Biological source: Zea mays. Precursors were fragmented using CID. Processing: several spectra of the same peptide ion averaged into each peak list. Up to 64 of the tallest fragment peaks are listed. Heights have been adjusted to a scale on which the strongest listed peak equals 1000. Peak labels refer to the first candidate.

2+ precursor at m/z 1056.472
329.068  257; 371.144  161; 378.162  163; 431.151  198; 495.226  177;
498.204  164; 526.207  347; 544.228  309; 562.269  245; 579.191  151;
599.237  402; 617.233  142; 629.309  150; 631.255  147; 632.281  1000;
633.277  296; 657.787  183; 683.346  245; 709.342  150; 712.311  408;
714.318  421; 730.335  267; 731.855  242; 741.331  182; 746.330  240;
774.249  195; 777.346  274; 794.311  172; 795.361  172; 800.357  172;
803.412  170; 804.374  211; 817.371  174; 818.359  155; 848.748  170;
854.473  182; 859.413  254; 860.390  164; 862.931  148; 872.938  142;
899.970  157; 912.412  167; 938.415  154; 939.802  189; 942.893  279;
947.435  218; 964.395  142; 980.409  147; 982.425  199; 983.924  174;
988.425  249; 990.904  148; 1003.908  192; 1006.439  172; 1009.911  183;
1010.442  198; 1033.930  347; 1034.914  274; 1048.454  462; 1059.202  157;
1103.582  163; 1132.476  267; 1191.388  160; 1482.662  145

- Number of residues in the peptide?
  The peptide has 20 residues.

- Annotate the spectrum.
  632.281 -> y6, 746.330 -> y7, 859.413 -> y8, 988.425 -> y9, 1132.476 -> y11, 741.331 -> y14^2+, 431.151 -> b4, 544.228 -> b5, 631.255 -> b6, 730.335 -> b7, 817.371 -> b8, 980.409 -> b9, 990.904 -> y19-17^2+, 526.207 -> b5-18, 712.311 -> b7-18, 800.357 -> b8-17, 633.277 -> y6 iso1

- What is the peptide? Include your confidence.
  1) NNSDISVSYGSELNPEDGSK (0.99)